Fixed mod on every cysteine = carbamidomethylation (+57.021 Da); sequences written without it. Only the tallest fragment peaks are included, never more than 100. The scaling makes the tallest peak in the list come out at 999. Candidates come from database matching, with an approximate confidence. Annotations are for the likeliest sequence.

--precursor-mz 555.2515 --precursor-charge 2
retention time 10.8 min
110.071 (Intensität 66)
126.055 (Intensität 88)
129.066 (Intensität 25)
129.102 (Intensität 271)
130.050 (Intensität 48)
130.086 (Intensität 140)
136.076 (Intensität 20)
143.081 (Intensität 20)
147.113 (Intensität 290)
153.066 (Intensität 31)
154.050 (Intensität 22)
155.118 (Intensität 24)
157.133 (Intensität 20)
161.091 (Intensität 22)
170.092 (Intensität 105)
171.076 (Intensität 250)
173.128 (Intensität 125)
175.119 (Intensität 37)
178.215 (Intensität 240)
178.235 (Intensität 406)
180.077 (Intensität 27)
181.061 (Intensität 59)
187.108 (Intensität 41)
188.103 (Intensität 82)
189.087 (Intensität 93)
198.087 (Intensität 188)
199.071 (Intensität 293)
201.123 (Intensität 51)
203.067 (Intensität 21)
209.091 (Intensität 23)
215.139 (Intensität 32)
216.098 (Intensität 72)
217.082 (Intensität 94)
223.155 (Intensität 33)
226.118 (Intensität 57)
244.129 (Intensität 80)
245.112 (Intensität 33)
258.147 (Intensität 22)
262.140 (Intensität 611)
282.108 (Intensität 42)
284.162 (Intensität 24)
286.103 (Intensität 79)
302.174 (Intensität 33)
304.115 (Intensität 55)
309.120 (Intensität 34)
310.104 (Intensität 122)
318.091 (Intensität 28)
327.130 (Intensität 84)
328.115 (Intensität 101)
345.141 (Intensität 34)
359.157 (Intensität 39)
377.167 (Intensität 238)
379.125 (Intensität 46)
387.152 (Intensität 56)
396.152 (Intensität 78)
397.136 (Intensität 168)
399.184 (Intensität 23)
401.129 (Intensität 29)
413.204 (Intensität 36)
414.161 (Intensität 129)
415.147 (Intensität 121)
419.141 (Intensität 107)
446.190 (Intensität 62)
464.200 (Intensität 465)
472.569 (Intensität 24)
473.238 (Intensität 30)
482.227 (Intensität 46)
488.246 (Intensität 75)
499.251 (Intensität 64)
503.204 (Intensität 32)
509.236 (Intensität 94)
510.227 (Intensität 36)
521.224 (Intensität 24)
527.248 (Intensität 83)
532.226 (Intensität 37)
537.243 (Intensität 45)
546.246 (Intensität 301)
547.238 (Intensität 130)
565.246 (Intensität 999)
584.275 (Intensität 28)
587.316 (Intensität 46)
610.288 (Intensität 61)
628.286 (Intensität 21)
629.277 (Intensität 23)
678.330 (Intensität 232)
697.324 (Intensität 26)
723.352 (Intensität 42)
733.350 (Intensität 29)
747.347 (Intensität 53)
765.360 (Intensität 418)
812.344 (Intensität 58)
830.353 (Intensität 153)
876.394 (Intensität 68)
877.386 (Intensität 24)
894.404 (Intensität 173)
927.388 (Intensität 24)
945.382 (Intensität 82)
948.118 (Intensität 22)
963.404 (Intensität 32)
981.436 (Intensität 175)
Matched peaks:
* 147.113 = y1
* 262.140 = y2
* 377.167 = y3
* 464.200 = y4
* 565.246 = y5
* 678.330 = y6
* 765.360 = y7
* 894.404 = y8
* 981.436 = y9
* 216.098 = b2
* 345.141 = b3
* 129.102 = y1-H2O
* 130.086 = y1-NH3
* 244.129 = y2-H2O
* 245.112 = y2-NH3
* 359.157 = y3-H2O
* 446.190 = y4-H2O
* 547.238 = y5-H2O
* 747.347 = y7-H2O
* 876.394 = y8-H2O
* 877.386 = y8-NH3
* 198.087 = b2-H2O
* 199.071 = b2-NH3
* 327.130 = b3-H2O
* 328.115 = b3-NH3
* 414.161 = b4-H2O
* 415.147 = b4-NH3
* 527.248 = b5-H2O
* 628.286 = b6-H2O
* 629.277 = b6-NH3
* 830.353 = b8-H2O
* 945.382 = b9-H2O
* 188.103 = a2
* 546.246 = parent-H2O^2+
* 161.091 = internal TS-CO
* 171.076 = internal TS-H2O
* 173.128 = internal SI-CO
* 189.087 = internal TS
* 201.123 = internal SI
* 203.067 = internal SD
* 215.139 = internal IT
* 217.082 = internal SE
* 284.162 = internal SIT-H2O
* 286.103 = internal SES-H2O
* 302.174 = internal SIT
* 304.115 = internal SES
* 318.091 = internal SDD
* 419.141 = internal TSDD
Best match: QSESITSDDK
Posterior probability: 99%
Modifications: none
Formula: C43H72N12O22
Calculated mass: 1108.4884 Da
Matched intensity: 71%
Precursor neutral mass: 1108.488 Da

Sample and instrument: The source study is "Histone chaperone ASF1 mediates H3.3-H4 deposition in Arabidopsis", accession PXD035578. Organism(s): Arabidopsis thaliana. The sample: strain: Col-0; method: IP-MS, 140 min gradient, Orbitrap. The digest was prepared with trypsin. The fragments were produced by HCD.